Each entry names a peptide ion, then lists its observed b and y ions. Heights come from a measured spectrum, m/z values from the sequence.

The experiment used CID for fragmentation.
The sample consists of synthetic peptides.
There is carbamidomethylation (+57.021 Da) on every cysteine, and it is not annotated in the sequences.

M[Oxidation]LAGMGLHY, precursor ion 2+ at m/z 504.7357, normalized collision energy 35
182.081 (rel. 15) [y1]
245.126 (rel. 2) [y4^2]
261.127 (rel. 61) [b2]
319.140 (rel. 9) [y2]
332.164 (rel. 42) [b3]
339.157 (rel. 1) [y6^2]
389.185 (rel. 4) [b4]
414.199 (rel. 22) [b8^2]
431.218 (rel. 3) [y8^2]
432.224 (rel. 3) [y3]
489.246 (rel. 34) [y4]
520.226 (rel. 9) [b5]
577.247 (rel. 2) [b6]
620.286 (rel. 12) [y5]
677.308 (rel. 82) [y6]
690.331 (rel. 5) [b7]
748.345 (rel. 100) [y7]
827.390 (rel. 7) [b8]
861.429 (rel. 4) [y8]

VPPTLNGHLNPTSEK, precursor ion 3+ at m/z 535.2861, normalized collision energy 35
197.128 (rel. 4) [b2]
276.155 (rel. 1) [y2]
281.148 (rel. 1) [y5^2]
294.181 (rel. 1) [b3]
338.169 (rel. 1) [y6^2]
363.187 (rel. 1) [y3]
395.229 (rel. 1) [b4]
408.722 (rel. 1) [b8^2]
464.235 (rel. 1) [y4]
465.264 (rel. 1) [b9^2]
491.751 (rel. 1) [y9^2]
508.313 (rel. 1) [b5]
522.285 (rel. 1) [b10^2]
548.773 (rel. 1) [y10^2]
561.288 (rel. 1) [y5]
570.812 (rel. 1) [b11^2]
605.315 (rel. 1) [y11^2]
621.336 (rel. 1) [b12^2]
622.356 (rel. 1) [b6]
655.839 (rel. 1) [y12^2]
664.852 (rel. 1) [b13^2]
675.331 (rel. 1) [y6]
679.377 (rel. 1) [b7]
704.365 (rel. 100) [y13^2]
729.373 (rel. 1) [b14^2]
752.891 (rel. 3) [y14^2]
788.415 (rel. 1) [y7]
816.436 (rel. 1) [b8]
925.474 (rel. 1) [y8]
929.520 (rel. 1) [b9]
982.495 (rel. 1) [y9]
1096.538 (rel. 1) [y10]
1209.622 (rel. 1) [y11]

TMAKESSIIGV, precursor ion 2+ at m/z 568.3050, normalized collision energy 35
175.108 (rel. 15) [y2]
233.095 (rel. 14) [b2]
281.139 (rel. 1) [b5^2]
288.192 (rel. 34) [y3]
304.133 (rel. 6) [b3]
368.171 (rel. 1) [b7^2]
401.276 (rel. 8) [y4]
416.742 (rel. 2) [y8^2]
424.713 (rel. 15) [b8^2]
432.228 (rel. 8) [b4]
452.261 (rel. 3) [y9^2]
481.255 (rel. 60) [b9^2]
488.308 (rel. 19) [y5]
509.766 (rel. 70) [b10^2]
517.781 (rel. 1) [y10^2]
561.270 (rel. 4) [b5]
575.340 (rel. 1) [y6]
648.302 (rel. 23) [b6]
704.383 (rel. 5) [y7]
735.334 (rel. 5) [b7]
832.477 (rel. 8) [y8]
848.418 (rel. 100) [b8]
903.515 (rel. 52) [y9]
961.502 (rel. 74) [b9]
1018.524 (rel. 8) [b10]

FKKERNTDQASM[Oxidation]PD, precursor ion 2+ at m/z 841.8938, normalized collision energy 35
378.133 (rel. 2) [y3]
465.165 (rel. 4) [y4]
533.308 (rel. 3) [b4]
536.202 (rel. 1) [y5]
574.296 (rel. 1) [b9^2]
575.743 (rel. 1) [y10^2]
609.815 (rel. 4) [b10^2]
640.265 (rel. 1) [y11^2]
653.331 (rel. 2) [b11^2]
664.261 (rel. 11) [y6]
689.409 (rel. 3) [b5]
704.312 (rel. 5) [y12^2]
726.849 (rel. 100) [b12^2]
775.375 (rel. 6) [b13^2]
779.288 (rel. 1) [y7]
803.452 (rel. 6) [b6]
904.500 (rel. 1) [b7]
994.378 (rel. 1) [y9]
1019.527 (rel. 24) [b8]
1147.585 (rel. 10) [b9]
1150.479 (rel. 1) [y10]
1218.623 (rel. 13) [b10]
1279.522 (rel. 1) [y11]
1305.655 (rel. 4) [b11]
1407.617 (rel. 2) [y12]
1452.690 (rel. 5) [b12]

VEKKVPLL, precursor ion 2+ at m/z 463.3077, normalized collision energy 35
132.102 (rel. 1) [y1]
229.118 (rel. 29) [b2]
243.158 (rel. 2) [b4^2]
245.186 (rel. 8) [y2]
285.205 (rel. 1) [y5^2]
292.692 (rel. 1) [b5^2]
341.218 (rel. 16) [b6^2]
342.239 (rel. 27) [y3]
349.252 (rel. 24) [y6^2]
357.213 (rel. 5) [b3]
397.760 (rel. 100) [b7^2]
413.773 (rel. 21) [y7^2]
441.307 (rel. 12) [y4]
485.308 (rel. 7) [b4]
569.402 (rel. 16) [y5]
584.377 (rel. 33) [b5]
681.429 (rel. 6) [b6]
697.497 (rel. 74) [y6]
794.513 (rel. 7) [b7]
826.540 (rel. 6) [y7]

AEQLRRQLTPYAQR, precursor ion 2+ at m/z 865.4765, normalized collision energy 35
303.178 (rel. 1) [y2]
329.146 (rel. 2) [b3]
374.215 (rel. 1) [y3]
442.230 (rel. 1) [b4]
488.764 (rel. 1) [y8^2]
537.278 (rel. 1) [y4]
548.815 (rel. 2) [b9^2]
566.815 (rel. 1) [y9^2]
597.341 (rel. 1) [b10^2]
598.331 (rel. 9) [b5]
634.331 (rel. 11) [y5]
644.865 (rel. 2) [y10^2]
678.873 (rel. 6) [b11^2]
701.407 (rel. 5) [y11^2]
735.378 (rel. 7) [y6]
754.432 (rel. 9) [b6]
765.437 (rel. 100) [y12^2]
778.421 (rel. 55) [b13^2]
848.462 (rel. 85) [y7]
882.490 (rel. 3) [b7]
976.521 (rel. 8) [y8]
995.574 (rel. 1) [b8]
1096.622 (rel. 1) [b9]
1132.622 (rel. 6) [y9]
1555.834 (rel. 4) [b13]

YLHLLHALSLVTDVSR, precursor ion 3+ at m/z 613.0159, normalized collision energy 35
175.119 (rel. 1) [y1]
181.113 (rel. 1) [y3^2]
262.151 (rel. 3) [y2]
277.155 (rel. 2) [b2]
289.151 (rel. 1) [y5^2]
338.685 (rel. 2) [y6^2]
361.219 (rel. 11) [y3]
389.224 (rel. 6) [b6^2]
395.227 (rel. 1) [y7^2]
414.214 (rel. 5) [b3]
424.742 (rel. 29) [b7^2]
438.743 (rel. 2) [y8^2]
476.246 (rel. 25) [y4]
481.285 (rel. 54) [b8^2]
495.285 (rel. 1) [y9^2]
524.801 (rel. 45) [b9^2]
527.298 (rel. 3) [b4]
577.294 (rel. 100) [y5]
581.343 (rel. 67) [b10^2]
599.333 (rel. 4) [y11^2]
630.877 (rel. 71) [b11^2]
640.382 (rel. 2) [b5]
655.875 (rel. 2) [y12^2]
676.362 (rel. 62) [y6]
681.401 (rel. 25) [b12^2]
712.417 (rel. 10) [y13^2]
738.914 (rel. 6) [b13^2]
777.441 (rel. 5) [b6]
780.946 (rel. 29) [y14^2]
788.448 (rel. 9) [b14^2]
789.446 (rel. 17) [y7]
837.489 (rel. 1) [y15^2]
848.478 (rel. 6) [b7]
876.479 (rel. 39) [y8]
961.562 (rel. 5) [b8]
989.563 (rel. 6) [y9]
1048.594 (rel. 6) [b9]
1060.600 (rel. 3) [y10]
1161.678 (rel. 4) [b10]
1197.659 (rel. 1) [y11]
1260.746 (rel. 1) [b11]
1310.743 (rel. 1) [y12]

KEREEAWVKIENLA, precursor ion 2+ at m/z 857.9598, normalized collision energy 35
258.145 (rel. 1) [b2]
317.182 (rel. 1) [y3]
414.246 (rel. 2) [b3]
446.225 (rel. 1) [y4]
465.227 (rel. 1) [b7^2]
514.762 (rel. 2) [b8^2]
522.298 (rel. 1) [y9^2]
543.289 (rel. 3) [b4]
559.309 (rel. 2) [y5]
578.809 (rel. 4) [b9^2]
586.819 (rel. 1) [y10^2]
635.351 (rel. 18) [b10^2]
651.340 (rel. 1) [y11^2]
672.331 (rel. 11) [b5]
687.404 (rel. 17) [y6]
699.872 (rel. 26) [b11^2]
729.391 (rel. 5) [y12^2]
743.368 (rel. 9) [b6]
756.894 (rel. 17) [b12^2]
786.472 (rel. 8) [y7]
793.912 (rel. 5) [y13^2]
813.436 (rel. 100) [b13^2]
929.448 (rel. 17) [b7]
972.551 (rel. 3) [y8]
1028.516 (rel. 45) [b8]
1043.588 (rel. 5) [y9]
1156.611 (rel. 26) [b9]
1172.631 (rel. 2) [y10]
1269.695 (rel. 14) [b10]
1301.674 (rel. 1) [y11]
1398.738 (rel. 4) [b11]
1457.775 (rel. 1) [y12]
1512.781 (rel. 1) [b12]
1586.817 (rel. 1) [y13]

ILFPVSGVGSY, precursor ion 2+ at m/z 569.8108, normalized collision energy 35
182.081 (rel. 26) [y1]
227.175 (rel. 25) [b2]
269.113 (rel. 7) [y2]
326.135 (rel. 44) [y3]
374.244 (rel. 55) [b3]
425.203 (rel. 11) [y4]
471.297 (rel. 6) [b4]
482.225 (rel. 28) [y5]
569.257 (rel. 1) [y6]
570.365 (rel. 1) [b5]
657.397 (rel. 28) [b6]
668.325 (rel. 3) [y7]
714.419 (rel. 5) [b7]
765.378 (rel. 100) [y8]
813.487 (rel. 74) [b8]
870.508 (rel. 7) [b9]
912.446 (rel. 5) [y9]
957.540 (rel. 31) [b10]
1025.530 (rel. 1) [y10]